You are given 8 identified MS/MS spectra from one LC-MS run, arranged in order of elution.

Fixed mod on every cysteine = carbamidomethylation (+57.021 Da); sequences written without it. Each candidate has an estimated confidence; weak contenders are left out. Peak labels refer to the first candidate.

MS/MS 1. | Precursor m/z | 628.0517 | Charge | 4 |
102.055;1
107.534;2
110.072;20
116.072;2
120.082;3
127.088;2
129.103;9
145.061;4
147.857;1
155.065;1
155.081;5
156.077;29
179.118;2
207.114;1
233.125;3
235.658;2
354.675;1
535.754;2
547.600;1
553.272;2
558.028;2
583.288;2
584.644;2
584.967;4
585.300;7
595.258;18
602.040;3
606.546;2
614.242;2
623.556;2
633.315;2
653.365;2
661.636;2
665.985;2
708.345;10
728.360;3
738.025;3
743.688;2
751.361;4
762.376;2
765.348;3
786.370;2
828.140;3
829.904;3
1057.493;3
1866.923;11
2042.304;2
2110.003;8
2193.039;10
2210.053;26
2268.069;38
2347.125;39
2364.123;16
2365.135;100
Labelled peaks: 2365.135 y21+ | 2347.125 y21-H2O+ | 2268.069 y20+ | 156.077 y1+ | 110.072 imm. H | 595.258 y6+ | 1866.923 y16+ | 708.345 y7+ | 2193.039 y19-H2O+ | 2110.003 y18+ | 155.081 internal-GP | 145.061 b2+ | 120.082 imm. F | 127.088 internal-GP-CO | 623.556 prec-H2O++++ | 665.985 y17+++ | 614.242 internal-PGTNED | 584.644 y15+++ | 102.055 imm. E | 354.675 y7++
Top candidate: SGPGTNEDLEQRQFNKLGSASHH
Match confidence: 90%
Other possibilities: none close
Modified residues: none | Molecular formula: C104H161N35O38 | Bonds covered: 9 of 22

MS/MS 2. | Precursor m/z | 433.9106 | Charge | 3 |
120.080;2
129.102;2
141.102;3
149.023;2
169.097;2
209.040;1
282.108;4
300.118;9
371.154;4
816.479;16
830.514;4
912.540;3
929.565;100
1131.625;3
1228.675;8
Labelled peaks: 929.565 y7+ | 300.118 internal-PSD | 1228.675 y10+ | 371.154 b4+ | 282.108 internal-PSD-H2O | 912.540 y7-NH3+ | 1131.625 y9+ | 141.102 a2+ | 120.080 imm. F | 169.097 b2+
Top candidate: APSDPRLRQFL
Match confidence: 90%
Other possibilities: none close
Modified residues: none | Molecular formula: C58H94N18O16 | Bonds covered: 3 of 10

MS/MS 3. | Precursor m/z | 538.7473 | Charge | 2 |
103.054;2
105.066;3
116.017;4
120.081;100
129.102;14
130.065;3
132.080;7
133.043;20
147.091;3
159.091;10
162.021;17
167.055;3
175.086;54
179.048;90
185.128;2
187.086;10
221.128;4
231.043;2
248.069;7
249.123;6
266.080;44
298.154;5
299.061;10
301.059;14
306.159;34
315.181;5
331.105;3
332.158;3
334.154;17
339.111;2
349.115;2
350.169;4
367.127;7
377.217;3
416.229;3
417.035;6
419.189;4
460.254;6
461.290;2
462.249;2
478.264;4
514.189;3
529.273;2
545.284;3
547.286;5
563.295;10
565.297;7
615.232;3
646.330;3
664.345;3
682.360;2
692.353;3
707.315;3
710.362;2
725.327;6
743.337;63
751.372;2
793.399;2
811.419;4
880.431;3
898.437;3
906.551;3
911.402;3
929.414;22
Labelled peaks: 120.081 imm. F | 179.048 y1+ | 743.337 y6+ | 266.080 y2+ | 306.159 a2+ | 929.414 y7+ | 133.043 imm. C(cam) | 334.154 b2+ | 159.091 imm. W | 563.295 b4+ | 367.127 y3+ | 248.069 y2-H2O+ | 725.327 y6-H2O+ | 249.123 internal-TF | 315.181 internal-WK | 478.264 internal-KTFT | 350.169 internal-TFT | 221.128 internal-TF-CO | 514.189 y4+ | 692.353 b5-H2O+ | 416.229 internal-WKT | 545.284 b4-H2O+ | 880.431 b7-H2O+ | 898.437 b7+ | 377.217 internal-KTF | 911.402 y7-H2O+ | 332.158 internal-TFT-H2O | 462.249 b3+ | 710.362 b5+ | 349.115 y3-H2O+ | 793.399 b6-H2O+
Top candidate: FWKTFTSC
Match confidence: 98%
Other possibilities: none close
Modified residues: only the fixed ones | Molecular formula: C51H69N11O13S | Bonds covered: 7 of 7

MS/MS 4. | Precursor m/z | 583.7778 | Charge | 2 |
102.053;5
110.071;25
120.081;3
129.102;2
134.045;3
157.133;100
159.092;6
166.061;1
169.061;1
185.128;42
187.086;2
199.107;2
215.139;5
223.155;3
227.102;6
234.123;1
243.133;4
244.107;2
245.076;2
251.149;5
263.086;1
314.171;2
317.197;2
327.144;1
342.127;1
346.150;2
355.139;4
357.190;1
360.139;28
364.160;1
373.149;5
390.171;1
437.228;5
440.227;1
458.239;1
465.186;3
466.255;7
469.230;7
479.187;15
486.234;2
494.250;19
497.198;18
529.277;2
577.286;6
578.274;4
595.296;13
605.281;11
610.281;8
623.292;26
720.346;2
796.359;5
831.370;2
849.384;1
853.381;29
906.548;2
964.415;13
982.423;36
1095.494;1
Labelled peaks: 157.133 a2+ | 185.128 b2+ | 982.423 y8+ | 853.381 y7+ | 360.139 y3+ | 110.071 imm. H | 494.250 internal-GWLH | 497.198 y4+ | 479.187 y4-H2O+ | 964.415 y8-H2O+ | 610.281 y5+ | 159.092 imm. W | 227.102 internal-PE | 437.228 internal-WLH | 251.149 internal-LH | 796.359 y6+ | 215.139 internal-LE-CO | 102.053 imm. E | 373.149 internal-EGW | 243.133 internal-LE | 355.139 internal-EGW-H2O | 134.045 y1+ | 223.155 internal-LH-CO | 486.234 internal-LEGW | 244.107 internal-GW | 346.150 internal-HPE-H2O | 314.171 b3+ | 199.107 internal-PE-CO | 245.076 y2-H2O+ | 263.086 y2+ | 364.160 internal-HPE | 342.127 y3-H2O+ | 357.190 internal-GWL
Top candidate: ALEGWLHPED
Match confidence: 99%
Other possibilities: none close
Modified residues: none | Molecular formula: C53H75N13O17 | Bonds covered: 8 of 9

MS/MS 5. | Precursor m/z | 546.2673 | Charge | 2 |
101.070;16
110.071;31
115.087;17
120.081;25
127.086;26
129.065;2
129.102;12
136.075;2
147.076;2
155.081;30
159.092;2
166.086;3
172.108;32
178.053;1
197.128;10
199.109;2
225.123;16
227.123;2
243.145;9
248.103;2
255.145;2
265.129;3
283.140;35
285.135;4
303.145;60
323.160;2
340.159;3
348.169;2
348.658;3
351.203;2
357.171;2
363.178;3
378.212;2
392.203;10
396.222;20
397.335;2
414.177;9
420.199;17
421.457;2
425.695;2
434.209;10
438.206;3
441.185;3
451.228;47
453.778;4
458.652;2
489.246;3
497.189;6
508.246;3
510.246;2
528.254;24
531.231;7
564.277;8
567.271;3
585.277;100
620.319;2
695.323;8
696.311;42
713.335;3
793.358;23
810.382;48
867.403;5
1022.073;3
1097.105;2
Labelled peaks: 585.277 y5+ | 303.145 y2+ | 810.382 y7+ | 696.311 y6-NH3+ | 283.140 internal-GPQ | 110.071 imm. H | 155.081 internal-GP | 127.086 internal-GP-CO | 120.081 imm. F | 528.254 y4+ | 793.358 y7-NH3+ | 396.222 internal-LGPQ | 420.199 internal-GPQH | 101.070 imm. Q | 225.123 b2+ | 197.128 a2+ | 434.209 y8++ | 414.177 y3-NH3+ | 564.277 b6+ | 867.403 y8+ | 285.135 y2-H2O+ | 489.246 b5-H2O+ | 340.159 internal-GPQG | 166.086 y1+ | 348.658 y6-NH3++ | 363.178 internal-PQH | 713.335 y6+ | 425.695 y8-NH3++ | 357.171 y6++ | 510.246 y4-H2O+
Top candidate: (-17.03)-QLGPQGPQHF
Match confidence: 99%
Other possibilities: none close
Modified residues: cyclisation to pyroglutamate on the N-terminus | Molecular formula: C50H70N14O14 | Bonds covered: 7 of 9

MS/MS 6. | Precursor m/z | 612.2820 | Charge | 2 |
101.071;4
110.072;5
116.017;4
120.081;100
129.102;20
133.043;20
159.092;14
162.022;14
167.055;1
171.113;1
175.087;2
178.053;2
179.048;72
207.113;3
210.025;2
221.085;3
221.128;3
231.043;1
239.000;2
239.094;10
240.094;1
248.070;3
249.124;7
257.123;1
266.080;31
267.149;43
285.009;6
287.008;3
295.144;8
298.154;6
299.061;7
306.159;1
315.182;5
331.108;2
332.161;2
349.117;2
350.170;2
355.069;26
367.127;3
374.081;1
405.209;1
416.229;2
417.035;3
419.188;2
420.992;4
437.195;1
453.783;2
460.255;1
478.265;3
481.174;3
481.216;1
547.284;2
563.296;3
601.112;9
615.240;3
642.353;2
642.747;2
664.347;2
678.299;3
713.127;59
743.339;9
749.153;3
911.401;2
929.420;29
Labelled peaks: 120.081 imm. F | 179.048 y1+ | 267.149 a2+ | 266.080 y2+ | 929.420 y7+ | 133.043 imm. C(cam) | 159.092 imm. W | 743.339 y6+ | 295.144 b2+ | 249.124 internal-TF | 315.182 internal-WK | 221.128 internal-TF-CO | 367.127 y3+ | 615.240 y5+ | 248.070 y2-H2O+ | 478.265 internal-KTFT | 563.296 internal-FWKT | 911.401 y7-H2O+ | 349.117 y3-H2O+ | 332.161 internal-TFT-H2O | 416.229 internal-WKT | 350.170 internal-TFT
Top candidate: FFWKTFTSC
Match confidence: 95%
Other possibilities: none close
Modified residues: only the fixed ones | Molecular formula: C60H78N12O14S | Bonds covered: 6 of 8

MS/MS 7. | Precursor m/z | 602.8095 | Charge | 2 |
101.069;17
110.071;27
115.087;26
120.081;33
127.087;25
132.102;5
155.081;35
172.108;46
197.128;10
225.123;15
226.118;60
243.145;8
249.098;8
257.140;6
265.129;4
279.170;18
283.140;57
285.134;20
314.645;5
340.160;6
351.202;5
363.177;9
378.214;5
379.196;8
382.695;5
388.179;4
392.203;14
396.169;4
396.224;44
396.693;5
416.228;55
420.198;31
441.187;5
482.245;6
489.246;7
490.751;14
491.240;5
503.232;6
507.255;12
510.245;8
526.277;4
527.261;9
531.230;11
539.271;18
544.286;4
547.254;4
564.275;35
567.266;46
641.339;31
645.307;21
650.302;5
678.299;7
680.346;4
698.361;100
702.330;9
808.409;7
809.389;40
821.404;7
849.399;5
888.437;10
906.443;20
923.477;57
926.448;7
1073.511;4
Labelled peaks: 698.361 y6+ | 226.118 internal-PQ | 283.140 internal-GPQ | 923.477 y8+ | 416.228 y3+ | 396.224 internal-LGPQ | 809.389 y7-NH3+ | 155.081 internal-GP | 564.275 b6+ | 120.081 imm. F | 641.339 y5+ | 420.198 internal-GPQH | 110.071 imm. H | 127.087 internal-GP-CO | 645.307 internal-PQGPQH | 285.134 internal-HF | 906.443 y8-NH3+ | 279.170 y2+ | 225.123 b2+ | 490.751 y9++ | 507.255 b5+ | 197.128 a2+ | 527.261 y4-NH3+ | 363.177 internal-PQH | 379.196 b4+ | 510.245 internal-PQHF | 489.246 b5-H2O+ | 926.448 b9+ | 257.140 internal-HF-CO | 340.160 internal-GPQG | 132.102 y1+ | 351.202 a4+ | 544.286 y4+ | 547.254 b6-NH3+ | 526.277 y4-H2O+ | 1073.511 b10+
Top candidate: (-17.03)-QLGPQGPQHFI
Match confidence: 99%
Other possibilities: none close
Modified residues: cyclisation to pyroglutamate on the N-terminus | Molecular formula: C56H81N15O15 | Bonds covered: 9 of 10

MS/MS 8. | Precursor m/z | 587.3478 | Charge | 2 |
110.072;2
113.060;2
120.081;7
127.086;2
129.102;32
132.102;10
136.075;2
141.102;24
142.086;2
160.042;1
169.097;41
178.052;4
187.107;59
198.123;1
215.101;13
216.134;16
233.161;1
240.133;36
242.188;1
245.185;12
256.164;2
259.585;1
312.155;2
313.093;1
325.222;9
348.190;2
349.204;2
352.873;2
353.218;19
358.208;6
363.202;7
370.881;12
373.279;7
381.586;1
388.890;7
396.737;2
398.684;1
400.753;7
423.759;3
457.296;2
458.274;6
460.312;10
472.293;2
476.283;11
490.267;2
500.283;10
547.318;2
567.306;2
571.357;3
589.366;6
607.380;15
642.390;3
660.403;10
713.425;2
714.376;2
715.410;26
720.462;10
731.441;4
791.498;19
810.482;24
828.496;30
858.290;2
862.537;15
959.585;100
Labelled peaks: 959.585 y9+ | 187.107 a2+ | 169.097 internal-PA | 240.133 internal-PAA | 141.102 internal-PA-CO | 353.218 internal-PAAL | 791.498 y7+ | 216.134 internal-SK | 607.380 y5+ | 862.537 y8+ | 215.101 b2+ | 245.185 y2+ | 476.283 internal-LFSK | 132.102 y1+ | 720.462 y6+ | 460.312 y4+ | 500.283 internal-PAALF | 373.279 y3+ | 120.081 imm. F | 363.202 internal-FSK | 589.366 y5-H2O+ | 312.155 b3+ | 567.306 b6+ | 714.376 b7+ | 256.164 internal-AAL | 348.190 internal-LFS | 242.188 internal-KL | 198.123 internal-SK-H2O
Top candidate: DVPAALFSKLL
Match confidence: 99%
Other possibilities: none close
Modified residues: none | Molecular formula: C56H92N12O15 | Bonds covered: 9 of 10

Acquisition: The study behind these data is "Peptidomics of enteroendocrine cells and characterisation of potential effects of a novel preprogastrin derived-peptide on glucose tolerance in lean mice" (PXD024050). Species of origin: Mus musculus. The peptides were measured without protease digestion. Note that the instrument was Q Exactive.